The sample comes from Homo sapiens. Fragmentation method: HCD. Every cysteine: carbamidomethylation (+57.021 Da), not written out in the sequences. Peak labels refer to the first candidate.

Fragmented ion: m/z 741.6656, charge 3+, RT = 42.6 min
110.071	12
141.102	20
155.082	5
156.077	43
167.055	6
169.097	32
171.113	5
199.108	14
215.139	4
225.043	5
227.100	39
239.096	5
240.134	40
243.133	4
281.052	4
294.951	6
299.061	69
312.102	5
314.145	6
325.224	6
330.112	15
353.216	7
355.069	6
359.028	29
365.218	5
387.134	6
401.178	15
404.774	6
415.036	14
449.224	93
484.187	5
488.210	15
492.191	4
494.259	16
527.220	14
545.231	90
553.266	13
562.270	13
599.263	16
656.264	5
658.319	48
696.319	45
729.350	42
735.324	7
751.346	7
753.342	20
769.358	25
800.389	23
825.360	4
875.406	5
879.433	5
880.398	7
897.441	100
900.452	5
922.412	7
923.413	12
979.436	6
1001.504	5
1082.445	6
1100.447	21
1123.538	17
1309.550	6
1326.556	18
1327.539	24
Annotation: 110.071 (H immonium); 141.102 (internal PA-CO); 155.082 (internal GP); 156.077 (y(1)); 169.097 (internal PA); 171.113 (internal GL); 199.108 (internal PE-CO); 215.139 (internal LE-CO); 227.100 (internal PE); 240.134 (internal PAA); 243.133 (internal LE); 314.145 (y(3)); 330.112 (b(3)-H2O); 353.216 (internal PAAL); 365.218 (internal PPGL); 387.134 (b(4)-H2O); 401.178 (y(4)); 449.224 (y(10) 2+); 484.187 (b(5)-H2O); 488.210 (y(5)); 494.259 (internal PPGLE); 527.220 (y(6)-H2O); 545.231 (y(6)); 553.266 (y(12)-H2O 2+); 562.270 (y(12) 2+); 599.263 (internal PGLESD); 656.264 (b(7)); 658.319 (y(7)); 729.350 (y(8)); 751.346 (b(8)-H2O); 769.358 (b(8)); 800.389 (y(9)); 879.433 (y(10)-H2O); 897.441 (y(10)); 1082.445 (b(11)-H2O); 1100.447 (b(11)); 1123.538 (y(12)); 1326.556 (b(13))
Peptide call: ESMGPPGLESDPEPAALGSSSAH
Est. probability: 99%
Calculated monoisotopic mass: 2221.9797 Da
Mass error: -2.1 ppm
Source protein: C-type lectin domain family 14 member A (CLEC14A, Q86T13)
Location: 436-458
Measured neutral mass: 2221.975 Da